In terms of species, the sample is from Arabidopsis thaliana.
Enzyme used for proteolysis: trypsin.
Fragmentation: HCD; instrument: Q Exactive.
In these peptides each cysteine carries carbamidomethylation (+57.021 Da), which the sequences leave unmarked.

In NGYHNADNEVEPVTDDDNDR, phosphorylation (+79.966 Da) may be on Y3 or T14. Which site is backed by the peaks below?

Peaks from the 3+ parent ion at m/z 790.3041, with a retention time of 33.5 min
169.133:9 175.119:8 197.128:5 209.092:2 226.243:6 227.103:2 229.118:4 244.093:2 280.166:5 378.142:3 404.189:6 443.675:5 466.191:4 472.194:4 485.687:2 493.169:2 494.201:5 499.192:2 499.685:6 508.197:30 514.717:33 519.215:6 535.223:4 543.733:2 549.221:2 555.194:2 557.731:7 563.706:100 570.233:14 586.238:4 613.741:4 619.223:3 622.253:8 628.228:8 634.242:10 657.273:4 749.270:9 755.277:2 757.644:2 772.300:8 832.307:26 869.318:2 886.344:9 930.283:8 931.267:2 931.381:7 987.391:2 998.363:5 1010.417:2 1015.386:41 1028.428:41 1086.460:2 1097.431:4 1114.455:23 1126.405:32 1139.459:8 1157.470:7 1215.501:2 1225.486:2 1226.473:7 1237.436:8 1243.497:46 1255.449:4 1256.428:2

Site assignment: T14 (NGYHNADNEVEPVT[Phospho]DDDNDR). y9 2+ at 563.706, b9 at 1015.386 and b11 at 1243.497 can be matched with the modification on T14, but not with it on Y3.

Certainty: 99%
Assignments: {"169.133": "internal PV-CO", "175.119": "y1", "197.128": "internal PV", "209.092": "internal EP-H2O", "227.103": "internal EP", "229.118": "internal EV", "244.093": "internal NE", "378.142": "b7-NH3 2+", "404.189": "y3", "443.675": "b8 2+", "466.191": "y8-H3PO4 2+", "472.194": "b4", "493.169": "internal PVT[Phospho]D", "499.192": "b9-H2O 2+", "499.685": "b9-NH3 2+", "508.197": "b9 2+", "514.717": "y9-H3PO4 2+", "519.215": "y4", "549.221": "b10-NH3 2+", "555.194": "y9-NH3 2+", "557.731": "b10 2+", "563.706": "y9 2+", "586.238": "b5", "613.741": "b11-NH3 2+", "619.223": "y10-H2O 2+", "622.253": "b11 2+", "628.228": "y10 2+", "634.242": "y5", "657.273": "b6", "749.270": "y6", "755.277": "b7-NH3", "757.644": "p-H3PO4 3+", "772.300": "b7", "832.307": "y7-H3PO4", "869.318": "b8-NH3", "886.344": "b8", "930.283": "y7", "931.381": "y8-H3PO4", "987.391": "a9", "998.363": "b9-NH3", "1015.386": "b9", "1028.428": "y9-H3PO4", "1086.460": "a10", "1097.431": "b10-NH3", "1114.455": "b10", "1126.405": "y9", "1157.470": "y10-H3PO4", "1215.501": "a11", "1225.486": "b11-H2O", "1226.473": "b11-NH3", "1237.436": "y10-H2O", "1243.497": "b11", "1255.449": "y10"}